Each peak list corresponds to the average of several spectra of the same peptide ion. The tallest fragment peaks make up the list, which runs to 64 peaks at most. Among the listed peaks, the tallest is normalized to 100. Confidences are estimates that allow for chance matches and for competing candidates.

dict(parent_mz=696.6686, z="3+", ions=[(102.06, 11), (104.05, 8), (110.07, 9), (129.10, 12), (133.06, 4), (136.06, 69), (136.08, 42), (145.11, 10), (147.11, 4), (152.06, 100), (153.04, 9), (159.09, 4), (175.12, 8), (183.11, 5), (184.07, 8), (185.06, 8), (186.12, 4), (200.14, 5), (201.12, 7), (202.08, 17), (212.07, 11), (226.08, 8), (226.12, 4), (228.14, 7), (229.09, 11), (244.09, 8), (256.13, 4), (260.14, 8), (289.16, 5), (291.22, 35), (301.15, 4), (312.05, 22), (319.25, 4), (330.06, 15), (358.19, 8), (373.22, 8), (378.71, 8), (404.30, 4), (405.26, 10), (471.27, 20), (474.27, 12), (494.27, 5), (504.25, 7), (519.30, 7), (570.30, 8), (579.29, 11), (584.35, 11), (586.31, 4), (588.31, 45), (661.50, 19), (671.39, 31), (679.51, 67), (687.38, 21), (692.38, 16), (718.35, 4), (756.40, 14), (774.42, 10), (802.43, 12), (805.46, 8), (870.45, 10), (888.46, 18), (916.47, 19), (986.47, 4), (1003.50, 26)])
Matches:
1) [iTRAQ4plex]-DITNVSNVSNMSILS[Phospho]NR, 99%
Modifications: an iTRAQ 4-plex tag on the N-terminus and phosphorylation on S15 | Elemental formula: C79[13C]3H143N25[15N]O33PS | Theoretical neutral mass: 2086.9840 Da | Explained intensity: 34% | Backbone bonds with an ion: 9 of 16
Identified fragments:
104.05: imm M
145.11: whole tag
175.12: y1
260.14: b1
289.16: y2
301.15: int. NVS
358.19: y3-98
373.22: b2
471.27: y4-98
474.27: b3
570.30: b4-18
584.35: y5-98
588.31: b4
671.39: y6-98
687.38: b5
756.40: b6-18
774.42: b6
802.43: y7-98
870.45: b7-18
888.46: b7
916.47: y8-98
1003.50: y9-98

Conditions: Organism(s): Plasmodium falciparum. The technique used to fragment the peptides was HCD.